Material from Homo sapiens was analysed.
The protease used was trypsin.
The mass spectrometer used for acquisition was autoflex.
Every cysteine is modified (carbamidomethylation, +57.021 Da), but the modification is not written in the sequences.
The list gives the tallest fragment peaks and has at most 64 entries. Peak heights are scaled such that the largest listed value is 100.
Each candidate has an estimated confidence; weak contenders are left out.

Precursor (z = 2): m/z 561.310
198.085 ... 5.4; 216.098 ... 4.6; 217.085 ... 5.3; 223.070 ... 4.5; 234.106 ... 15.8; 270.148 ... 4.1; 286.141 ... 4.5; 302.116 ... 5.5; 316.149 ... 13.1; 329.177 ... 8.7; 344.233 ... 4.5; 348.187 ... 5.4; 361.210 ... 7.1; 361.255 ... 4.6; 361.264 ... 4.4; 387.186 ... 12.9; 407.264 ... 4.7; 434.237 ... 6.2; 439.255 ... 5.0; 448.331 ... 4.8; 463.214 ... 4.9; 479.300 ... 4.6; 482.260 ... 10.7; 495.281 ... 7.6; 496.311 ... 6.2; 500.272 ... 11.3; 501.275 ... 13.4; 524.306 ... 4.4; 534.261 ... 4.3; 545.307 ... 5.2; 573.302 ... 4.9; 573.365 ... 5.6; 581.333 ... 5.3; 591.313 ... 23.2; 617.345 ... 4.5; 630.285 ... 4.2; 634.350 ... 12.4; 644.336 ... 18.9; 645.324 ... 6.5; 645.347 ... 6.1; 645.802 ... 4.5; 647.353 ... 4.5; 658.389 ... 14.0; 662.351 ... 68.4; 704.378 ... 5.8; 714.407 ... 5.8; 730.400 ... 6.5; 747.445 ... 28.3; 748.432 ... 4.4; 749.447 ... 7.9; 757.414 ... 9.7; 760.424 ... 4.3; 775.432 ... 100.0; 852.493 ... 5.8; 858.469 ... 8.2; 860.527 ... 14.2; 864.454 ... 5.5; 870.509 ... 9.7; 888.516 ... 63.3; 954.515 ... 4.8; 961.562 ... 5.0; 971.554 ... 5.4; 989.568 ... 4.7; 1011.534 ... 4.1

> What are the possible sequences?
KFSLDALITN
Assignment confidence: 0.99
Other candidates: none close

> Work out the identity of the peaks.
775.432 = b(7); 662.351 = b(6); 888.516 = b(8); 591.313 = b(5); 644.336 = b(6)-H2O; 234.106 = y(2); 860.527 = a(8); 316.149 = internal-SLD; 387.186 = internal-SLDA; 634.350 = a(6); 870.509 = b(8)-H2O; 757.414 = b(7)-H2O; 329.177 = y(3)-H2O; 495.281 = b(9)(2+); 645.324 = b(6)-NH3; 971.554 = b(9)-H2O; 217.085 = y(2)-NH3; 573.302 = b(5)-H2O; 463.214 = internal-FSLD; 989.568 = b(9); 216.098 = y(2)-H2O

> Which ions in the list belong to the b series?
b5, b6, b7, b8 and b9.

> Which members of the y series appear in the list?
y2.

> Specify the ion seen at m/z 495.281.
At m/z 495.281 the ion is b(9)(2+), which denotes the first 9 residues (KFSLDALIT), charge 2+.